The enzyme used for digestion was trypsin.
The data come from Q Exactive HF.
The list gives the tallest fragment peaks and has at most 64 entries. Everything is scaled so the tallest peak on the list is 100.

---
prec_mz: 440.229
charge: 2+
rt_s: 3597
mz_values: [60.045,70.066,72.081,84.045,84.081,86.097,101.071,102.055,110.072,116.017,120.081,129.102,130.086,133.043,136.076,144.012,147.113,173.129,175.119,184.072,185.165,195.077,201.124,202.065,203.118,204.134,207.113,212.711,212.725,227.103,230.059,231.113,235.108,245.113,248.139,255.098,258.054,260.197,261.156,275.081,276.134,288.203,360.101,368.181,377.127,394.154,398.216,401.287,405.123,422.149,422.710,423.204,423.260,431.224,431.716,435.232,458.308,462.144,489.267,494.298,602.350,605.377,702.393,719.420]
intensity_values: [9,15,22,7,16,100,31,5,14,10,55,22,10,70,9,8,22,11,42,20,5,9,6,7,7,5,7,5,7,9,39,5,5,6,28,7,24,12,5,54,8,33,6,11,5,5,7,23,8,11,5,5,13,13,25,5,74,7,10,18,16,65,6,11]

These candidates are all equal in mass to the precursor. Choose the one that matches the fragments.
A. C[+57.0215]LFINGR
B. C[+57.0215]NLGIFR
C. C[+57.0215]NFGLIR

C
Tally of matched b and y ions: 2 for A, 4 for B and 8 for C.

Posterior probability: 99%
Peak annotations:
mz,ion
86.10,Imm-L/I
120.08,Imm-F
133.04,a1
175.12,y1
258.05,b2-NH3
275.08,b2
288.20,y2
394.15,a3
401.29,y3
405.12,b3-NH3
422.15,b3
431.22,prec-H2O++
431.72,prec-NH3++
458.31,y4
462.14,b4-NH3
605.38,y5
702.39,y6-NH3
719.42,y6